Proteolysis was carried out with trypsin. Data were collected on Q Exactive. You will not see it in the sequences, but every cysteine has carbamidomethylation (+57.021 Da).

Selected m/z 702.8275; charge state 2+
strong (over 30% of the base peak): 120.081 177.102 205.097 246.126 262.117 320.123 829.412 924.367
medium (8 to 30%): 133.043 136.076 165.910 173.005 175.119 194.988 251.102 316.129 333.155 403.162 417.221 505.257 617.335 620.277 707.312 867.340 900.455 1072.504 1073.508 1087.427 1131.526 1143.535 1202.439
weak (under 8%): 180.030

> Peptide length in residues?
Number of residues: 14.

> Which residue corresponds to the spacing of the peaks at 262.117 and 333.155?
The interval measures 71.038 and matches alanine (A), residue mass 71.037.

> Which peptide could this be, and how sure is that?
FNAGDAPDSLGANR
Reliability: almost certain
Other contenders: none in contention

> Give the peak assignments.
  120.081 F immonium
  175.119 y1
  262.117 b2
  316.129 b3-NH3
  333.155 b3
  417.221 y4
  617.335 y6
  620.277 y13-H2O++
  829.412 y8
  900.455 y9
  1072.504 y11
  1143.535 y12
Probably co-isolated: GFDYGCSDAVCR (2+), giving b2 205.097, b3 320.123, y4 505.257, y6 707.312, y7 867.340, y8 924.367, y9 1087.427